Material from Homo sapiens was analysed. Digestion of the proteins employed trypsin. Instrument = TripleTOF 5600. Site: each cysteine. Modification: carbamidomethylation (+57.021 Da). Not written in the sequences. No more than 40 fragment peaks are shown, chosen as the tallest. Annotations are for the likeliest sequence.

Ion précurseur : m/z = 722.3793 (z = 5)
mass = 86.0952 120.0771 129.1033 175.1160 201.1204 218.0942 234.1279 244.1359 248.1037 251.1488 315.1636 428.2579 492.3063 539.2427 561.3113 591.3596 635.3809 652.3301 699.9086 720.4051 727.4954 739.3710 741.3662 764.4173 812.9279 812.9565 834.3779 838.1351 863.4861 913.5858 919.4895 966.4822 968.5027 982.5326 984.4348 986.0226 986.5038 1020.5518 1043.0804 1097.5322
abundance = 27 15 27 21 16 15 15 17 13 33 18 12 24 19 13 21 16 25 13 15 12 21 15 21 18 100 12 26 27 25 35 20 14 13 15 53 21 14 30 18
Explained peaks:
175.1160 → y1+
727.4954 → y6+
913.5858 → y7+
635.3809 → y10++
699.9086 → y11++
764.4173 → y12++
812.9565 → y13++
863.4861 → y14++
986.0226 → y16++
919.4895 → y23+++
251.1488 → b2+
539.2427 → b4+
652.3301 → b5+
739.3710 → b6+
966.4822 → b8+
1097.5322 → b9+
591.3596 → y9-NH3++
428.2579 → internal ISIN
86.0952 → imm(L/I)
First choice: IHQCISINMLADKLNMTPEEAERWIVNLIR
Probability correct: 0.90
Elemental formula: C157H259N45O46S3; Monoisotopic mass: 3606.8473 Da; Matched intensity: 59%; Bond coverage: 16 of 29; Source protein: Eukaryotic translation initiation factor 3 subunit E (EIF3E, P60228); Position in protein: 347-376; Species: Homo sapiens; Residues whose order the peaks leave open: I1-H2, Q3-C4, L10-L14, N15-M16, A21-R23, I25-I29